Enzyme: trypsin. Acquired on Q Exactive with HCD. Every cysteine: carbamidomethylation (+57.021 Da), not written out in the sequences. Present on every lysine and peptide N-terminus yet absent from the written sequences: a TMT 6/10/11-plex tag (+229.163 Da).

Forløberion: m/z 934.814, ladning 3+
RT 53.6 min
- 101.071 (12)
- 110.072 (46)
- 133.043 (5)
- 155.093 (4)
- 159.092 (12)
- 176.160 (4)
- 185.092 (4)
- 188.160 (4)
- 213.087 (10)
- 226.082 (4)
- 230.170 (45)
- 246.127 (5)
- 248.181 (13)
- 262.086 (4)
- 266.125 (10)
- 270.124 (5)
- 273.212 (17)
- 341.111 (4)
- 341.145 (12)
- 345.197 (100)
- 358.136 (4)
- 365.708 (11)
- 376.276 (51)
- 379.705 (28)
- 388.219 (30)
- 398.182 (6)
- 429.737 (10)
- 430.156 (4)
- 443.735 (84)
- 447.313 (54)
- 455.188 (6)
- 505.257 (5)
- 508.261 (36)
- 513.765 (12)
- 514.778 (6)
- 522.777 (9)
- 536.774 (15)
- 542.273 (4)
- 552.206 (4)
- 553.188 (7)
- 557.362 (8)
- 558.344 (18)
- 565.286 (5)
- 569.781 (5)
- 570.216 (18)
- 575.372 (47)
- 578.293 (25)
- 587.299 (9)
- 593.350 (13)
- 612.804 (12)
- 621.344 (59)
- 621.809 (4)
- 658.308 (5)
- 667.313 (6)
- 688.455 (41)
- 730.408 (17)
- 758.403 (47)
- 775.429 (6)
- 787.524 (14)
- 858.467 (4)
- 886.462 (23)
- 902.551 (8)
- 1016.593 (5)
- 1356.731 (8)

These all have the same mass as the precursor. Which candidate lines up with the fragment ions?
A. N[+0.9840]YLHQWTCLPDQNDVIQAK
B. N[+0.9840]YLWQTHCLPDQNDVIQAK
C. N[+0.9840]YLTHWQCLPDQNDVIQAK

Answer: A, N[+0.9840]YLHQWTCLPDQNDVIQAK. How many b and y ions does each candidate match? 18 for A, 13 for B and 13 for C.

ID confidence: confident, 99%
Assigned peaks:
101.071	immonium Q
110.072	immonium H
133.043	immonium C(cam)
159.092	immonium W
185.092	PD-CO internal
213.087	PD internal
230.170	intact tag
262.086	TC internal
266.125	HQ internal
341.145	PDQ internal
345.197	b(1)
358.136	DQN internal
376.276	y(1)
379.705	b(4)++
443.735	b(5)++
447.313	y(2)
455.188	PDQN internal
508.261	b(2)
536.774	b(6)++
542.273	YLHQ internal
557.362	y(3)-H2O
558.344	y(3)-NH3
565.286	LHQW internal
570.216	PDQND internal
575.372	y(3)
578.293	b(7)-H2O++
587.299	b(7)++
593.350	a(3)
621.344	b(3)
658.308	b(8)-H2O++
667.313	b(8)++
688.455	y(4)
730.408	a(4)
758.403	b(4)
787.524	y(5)
858.467	a(5)
886.462	b(5)
902.551	y(6)
1016.593	y(7)
1356.731	y(10)